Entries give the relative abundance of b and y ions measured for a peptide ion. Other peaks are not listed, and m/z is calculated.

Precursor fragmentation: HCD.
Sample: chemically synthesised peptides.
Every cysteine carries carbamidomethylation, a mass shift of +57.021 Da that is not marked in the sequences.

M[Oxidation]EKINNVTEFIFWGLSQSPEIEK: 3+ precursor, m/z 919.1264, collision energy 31
(147.113 | 231) = y1
(276.155 | 193) = y2
(389.239 | 118) = y3
(473.737 | 190) = b8(2+)
(538.258 | 493) = b9(2+)
(611.792 | 562) = b10(2+)
(615.335 | 792) = y5
(637.325 | 163) = y11(2+)
(668.334 | 210) = b11(2+)
(702.367 | 572) = y6
(830.425 | 271) = y7
(834.908 | 104) = b13(2+)
(845.419 | 203) = b7
(863.419 | 126) = b14(2+)
(917.457 | 572) = y8
(946.466 | 138) = b8
(1030.542 | 290) = y9
(1075.509 | 232) = b9
(1087.563 | 999) = y10
(1222.577 | 333) = b10
(1273.642 | 494) = y11
(1335.661 | 235) = b11
(1420.711 | 406) = y12
(1482.730 | 163) = b12

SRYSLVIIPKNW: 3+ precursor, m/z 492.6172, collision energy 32
(205.097 | 93) = y1
(244.140 | 21) = b2
(272.648 | 107) = y4(2+)
(304.164 | 18) = b5(2+)
(319.140 | 216) = y2
(353.698 | 22) = b6(2+)
(407.204 | 17) = b3
(447.235 | 103) = y3
(494.236 | 108) = b4
(544.288 | 999) = y4
(607.320 | 595) = b5
(636.377 | 16) = b11(2+)
(657.372 | 174) = y5
(706.388 | 969) = b6
(770.456 | 34) = y6
(819.472 | 687) = b7
(932.556 | 52) = b8

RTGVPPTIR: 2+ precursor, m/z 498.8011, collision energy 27
(175.119 | 999) = y1
(256.153 | 88) = b5(2+)
(288.203 | 106) = y2
(355.203 | 86) = b7(2+)
(414.246 | 441) = b4
(583.356 | 340) = y5
(709.399 | 297) = b7
(739.446 | 117) = y7
(822.483 | 564) = b8
(840.494 | 448) = y8

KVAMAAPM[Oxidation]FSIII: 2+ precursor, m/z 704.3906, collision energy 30
(132.102 | 150) = y1
(228.171 | 28) = b2
(245.186 | 948) = y2
(299.208 | 59) = b3
(335.191 | 121) = b7(2+)
(358.270 | 32) = y3
(408.709 | 446) = b8(2+)
(430.248 | 127) = b4
(482.243 | 155) = b9(2+)
(501.285 | 290) = b5
(525.759 | 412) = b10(2+)
(572.323 | 691) = b6
(582.301 | 79) = b11(2+)
(638.843 | 32) = b12(2+)
(816.411 | 332) = b8
(836.459 | 108) = y7
(963.479 | 172) = b9
(1050.511 | 466) = b10
(1163.595 | 999) = b11
(1276.679 | 74) = b12

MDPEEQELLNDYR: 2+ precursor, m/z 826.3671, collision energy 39
(175.119 | 188) = y1
(247.075 | 47) = b2
(338.182 | 999) = y2
(344.127 | 11) = b3
(453.209 | 42) = y3
(473.170 | 5) = b4
(567.252 | 95) = y4
(602.213 | 4) = b5
(680.336 | 156) = y5
(703.333 | 4) = y11(2+)
(793.420 | 181) = y6
(922.463 | 135) = y7
(1050.521 | 106) = y8
(1179.564 | 117) = y9
(1308.607 | 72) = y10
(1405.659 | 39) = y11

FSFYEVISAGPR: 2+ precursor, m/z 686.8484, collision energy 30
(175.119 | 10) = y1
(235.108 | 252) = b2
(272.172 | 44) = y2
(329.193 | 186) = y3
(382.176 | 107) = b3
(400.230 | 155) = y4
(487.262 | 580) = y5
(496.264 | 12) = y9(2+)
(545.239 | 20) = b4
(569.798 | 12) = y10(2+)
(600.346 | 728) = y6
(674.282 | 48) = b5
(699.415 | 735) = y7
(773.350 | 41) = b6
(828.457 | 999) = y8
(991.521 | 828) = y9
(1138.589 | 290) = y10
(1225.621 | 122) = y11

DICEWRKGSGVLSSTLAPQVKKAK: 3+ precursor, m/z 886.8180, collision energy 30
(147.113 | 233) = y1
(218.150 | 171) = y2
(229.118 | 250) = b2
(346.245 | 200) = y3
(389.149 | 137) = b3
(399.763 | 153) = y7(2+)
(474.340 | 128) = y4
(518.192 | 138) = b4
(573.408 | 92) = y5
(701.351 | 178) = b12(2+)
(744.867 | 149) = b13(2+)
(798.520 | 999) = y7
(860.372 | 105) = b6
(869.557 | 425) = y8
(982.641 | 124) = y9
(1083.688 | 133) = y10
(1170.720 | 101) = y11

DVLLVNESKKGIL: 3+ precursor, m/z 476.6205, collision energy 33
(132.102 | 999) = y1
(215.103 | 472) = b2
(245.186 | 345) = y2
(328.187 | 85) = b3
(387.740 | 36) = y7(2+)
(430.302 | 75) = y4
(444.761 | 310) = y8(2+)
(494.295 | 505) = y9(2+)
(550.837 | 390) = y10(2+)
(607.379 | 575) = y11(2+)
(645.429 | 152) = y6
(774.472 | 89) = y7
(888.515 | 261) = y8
(987.583 | 148) = y9